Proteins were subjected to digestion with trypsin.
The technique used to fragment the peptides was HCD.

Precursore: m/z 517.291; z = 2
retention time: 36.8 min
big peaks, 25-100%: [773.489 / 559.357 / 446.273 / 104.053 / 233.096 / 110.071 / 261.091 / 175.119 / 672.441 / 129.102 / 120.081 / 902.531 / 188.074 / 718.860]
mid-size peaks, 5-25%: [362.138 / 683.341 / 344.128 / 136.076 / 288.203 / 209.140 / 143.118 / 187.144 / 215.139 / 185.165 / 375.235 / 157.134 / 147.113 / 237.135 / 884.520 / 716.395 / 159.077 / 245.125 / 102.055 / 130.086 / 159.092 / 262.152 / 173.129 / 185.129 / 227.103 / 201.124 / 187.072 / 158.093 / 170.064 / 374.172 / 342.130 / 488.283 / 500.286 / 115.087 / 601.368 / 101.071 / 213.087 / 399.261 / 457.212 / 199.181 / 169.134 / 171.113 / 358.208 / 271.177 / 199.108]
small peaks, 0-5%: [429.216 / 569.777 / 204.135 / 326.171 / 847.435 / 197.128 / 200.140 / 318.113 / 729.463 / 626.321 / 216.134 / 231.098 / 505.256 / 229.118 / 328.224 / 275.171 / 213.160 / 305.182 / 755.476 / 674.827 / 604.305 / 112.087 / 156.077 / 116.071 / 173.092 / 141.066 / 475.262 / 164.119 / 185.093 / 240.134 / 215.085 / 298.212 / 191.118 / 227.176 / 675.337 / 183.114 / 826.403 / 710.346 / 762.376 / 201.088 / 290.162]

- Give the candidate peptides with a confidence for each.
  METLIAISR (99%)

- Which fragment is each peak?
  imm. E: 102.06
imm. M: 104.05
imm. R-NH3: 112.09
IA-CO internal: 157.13
y1-NH3: 158.09
IS-CO internal: 173.13
y1: 175.12
IS-H2O internal: 183.11
IA internal: 185.13
TL-CO internal: 187.14
TL-H2O internal: 197.13
LI-CO internal: 199.18
IS internal: 201.12
ET-H2O internal: 213.09
TL internal: 215.14
LI internal: 227.18
ET internal: 231.10
a2: 233.10
y2-NH3: 245.13
b2: 261.09
y2: 262.15
y5-H2O++: 271.18
LIA internal: 298.21
TLI internal: 328.22
b3-H2O: 344.13
y3-NH3: 358.21
b3: 362.14
y3: 375.24
TLIA internal: 399.26
y4: 446.27
b4-H2O: 457.21
y5: 559.36
y6: 672.44
y7-H2O: 755.48
y7: 773.49
y8-H2O: 884.52
y8: 902.53

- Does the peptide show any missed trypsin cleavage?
  None present.

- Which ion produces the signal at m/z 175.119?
  Ion: y1. m/z: 175.119. Corresponds to the last residue (R), charge 1+.

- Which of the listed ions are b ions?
  b2 and b3.

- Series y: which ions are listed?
  y1, y2, y3, y4, y5, y6, y7 and y8.